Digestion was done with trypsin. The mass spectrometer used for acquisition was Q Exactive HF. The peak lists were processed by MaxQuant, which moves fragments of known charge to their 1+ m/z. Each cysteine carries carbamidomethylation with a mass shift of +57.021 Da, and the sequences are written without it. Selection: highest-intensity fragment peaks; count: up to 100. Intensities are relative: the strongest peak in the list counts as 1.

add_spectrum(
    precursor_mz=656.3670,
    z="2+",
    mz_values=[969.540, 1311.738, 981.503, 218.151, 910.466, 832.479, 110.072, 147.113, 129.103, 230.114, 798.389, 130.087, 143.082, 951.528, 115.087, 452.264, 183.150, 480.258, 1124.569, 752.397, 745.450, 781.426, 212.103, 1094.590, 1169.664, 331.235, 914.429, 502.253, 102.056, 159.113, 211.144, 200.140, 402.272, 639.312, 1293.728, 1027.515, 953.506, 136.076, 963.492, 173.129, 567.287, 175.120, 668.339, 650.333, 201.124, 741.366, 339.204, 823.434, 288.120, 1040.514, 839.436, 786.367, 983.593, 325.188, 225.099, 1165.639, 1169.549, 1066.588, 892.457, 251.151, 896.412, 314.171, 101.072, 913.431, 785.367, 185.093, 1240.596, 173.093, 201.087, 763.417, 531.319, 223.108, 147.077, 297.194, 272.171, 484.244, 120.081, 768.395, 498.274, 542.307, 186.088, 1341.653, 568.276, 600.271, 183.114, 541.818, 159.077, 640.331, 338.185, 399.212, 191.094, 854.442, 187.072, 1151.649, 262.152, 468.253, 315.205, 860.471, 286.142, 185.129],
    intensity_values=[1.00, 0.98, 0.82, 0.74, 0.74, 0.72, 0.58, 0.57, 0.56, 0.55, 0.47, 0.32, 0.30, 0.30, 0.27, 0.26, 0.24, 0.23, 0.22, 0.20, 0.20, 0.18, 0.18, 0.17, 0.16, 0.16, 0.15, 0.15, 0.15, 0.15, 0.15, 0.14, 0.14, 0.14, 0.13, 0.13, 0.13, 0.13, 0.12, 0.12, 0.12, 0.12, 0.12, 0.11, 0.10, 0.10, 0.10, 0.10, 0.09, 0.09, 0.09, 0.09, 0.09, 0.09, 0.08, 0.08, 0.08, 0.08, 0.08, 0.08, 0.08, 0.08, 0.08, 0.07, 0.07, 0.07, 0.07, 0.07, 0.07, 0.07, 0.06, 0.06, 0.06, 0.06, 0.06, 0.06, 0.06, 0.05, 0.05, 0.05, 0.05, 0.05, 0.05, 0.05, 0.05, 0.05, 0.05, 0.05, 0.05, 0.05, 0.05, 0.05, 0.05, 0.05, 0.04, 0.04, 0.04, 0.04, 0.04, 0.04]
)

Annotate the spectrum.
147.113: y1+, 218.151: y2+, 331.235: y3+, 402.272: y4+, 531.319: y5+, 745.450: y7+, 832.479: y8+, 969.540: y9+, 541.818: y10++, 1169.664: y11+, 143.082: b2+, 230.114: b3+, 480.258: b5+, 567.287: b6+, 668.339: b7+, 781.426: b8+, 910.466: b9+, 981.503: b10+, 1094.590: b11+, 129.103: y1-H2O+, 130.087: y1-NH3+, 200.140: y2-H2O+, 201.124: y2-NH3+, 951.528: y9-H2O+, 1151.649: y11-H2O+, 212.103: b3-H2O+, 325.188: b4-H2O+, 650.333: b7-H2O+, 763.417: b8-H2O+, 892.457: b9-H2O+, 963.492: b10-H2O+, 115.087: a2+, 452.264: a5+, 953.506: a10+, 1066.588: a11+, 1311.738: prec+, 159.077: internal AS, 173.093: internal EA-CO, 185.129: internal AI, 201.087: internal EA, 225.099: internal HS, 251.151: internal LH, 314.171: internal LEA, 338.185: internal SLH, 102.056: imm E, 110.072: imm H

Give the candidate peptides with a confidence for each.
AASLHSTLEAIAK
Estimated probability: 99%
Competing matches: nothing close

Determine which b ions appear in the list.
b2, b3, b5, b6, b7, b8, b9, b10 and b11.

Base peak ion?
m/z: 969.540 | Ion: y9+ | Description: the last 9 residues (HSTLEAIAK), charge 1+